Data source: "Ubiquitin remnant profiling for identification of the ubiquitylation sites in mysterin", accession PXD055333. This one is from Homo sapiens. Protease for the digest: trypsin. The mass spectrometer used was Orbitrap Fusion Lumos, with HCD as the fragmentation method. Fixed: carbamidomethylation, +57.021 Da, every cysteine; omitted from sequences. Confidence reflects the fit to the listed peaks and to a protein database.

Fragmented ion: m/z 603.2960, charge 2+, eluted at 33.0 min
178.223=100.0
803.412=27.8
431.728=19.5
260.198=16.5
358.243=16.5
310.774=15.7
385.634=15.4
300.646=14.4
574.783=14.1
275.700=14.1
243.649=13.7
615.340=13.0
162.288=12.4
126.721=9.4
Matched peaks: 260.20 -> y2 +IK, 615.34 -> y5 +PEE, 803.41 -> y7 +ST
Leading candidate: K[+114.0429]CSTPEEIK [highly likely]
Formula: C49H84N14O19S; Calculated monoisotopic mass: 1204.5758 Da; Precursor mass error: +1.4 ppm; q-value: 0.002; Source protein: Destrin (DSTN, P60981); Position in protein: 22-30; Protein's organism: Homo sapiens; Precursor neutral mass: 1204.577 Da